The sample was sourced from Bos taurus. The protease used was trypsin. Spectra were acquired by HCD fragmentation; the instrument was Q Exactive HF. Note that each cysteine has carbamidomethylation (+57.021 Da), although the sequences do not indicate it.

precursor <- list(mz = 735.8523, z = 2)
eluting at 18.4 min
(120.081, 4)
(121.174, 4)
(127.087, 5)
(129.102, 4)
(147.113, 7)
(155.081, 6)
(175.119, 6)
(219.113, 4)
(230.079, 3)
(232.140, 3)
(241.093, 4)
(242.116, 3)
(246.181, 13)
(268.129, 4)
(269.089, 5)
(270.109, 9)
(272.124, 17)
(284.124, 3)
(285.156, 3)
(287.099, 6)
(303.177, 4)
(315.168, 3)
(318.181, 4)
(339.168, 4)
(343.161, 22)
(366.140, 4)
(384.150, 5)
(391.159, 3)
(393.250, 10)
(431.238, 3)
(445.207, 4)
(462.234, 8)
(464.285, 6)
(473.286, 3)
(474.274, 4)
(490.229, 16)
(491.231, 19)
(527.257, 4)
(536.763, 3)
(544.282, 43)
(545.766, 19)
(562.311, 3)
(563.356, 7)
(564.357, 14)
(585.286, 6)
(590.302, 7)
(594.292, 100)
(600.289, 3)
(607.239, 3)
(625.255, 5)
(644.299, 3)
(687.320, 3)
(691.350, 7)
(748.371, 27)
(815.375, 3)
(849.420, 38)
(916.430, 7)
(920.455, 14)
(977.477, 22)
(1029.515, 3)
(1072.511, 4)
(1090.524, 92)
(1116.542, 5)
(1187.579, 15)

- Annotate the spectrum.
  127.087 -> a2, 155.081 -> b2, 175.119 -> y1, 284.124 -> b3, 585.286 -> y11-H2O 2+, 594.292 -> y11 2+, 600.289 -> y5, 687.320 -> y6, 815.375 -> y7, 916.430 -> y8, 1029.515 -> y9, 1116.542 -> y10, 1187.579 -> y11

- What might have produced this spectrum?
  GPEASITQSPACPR
Confidence in the match: confident, 99%
Could also be: none found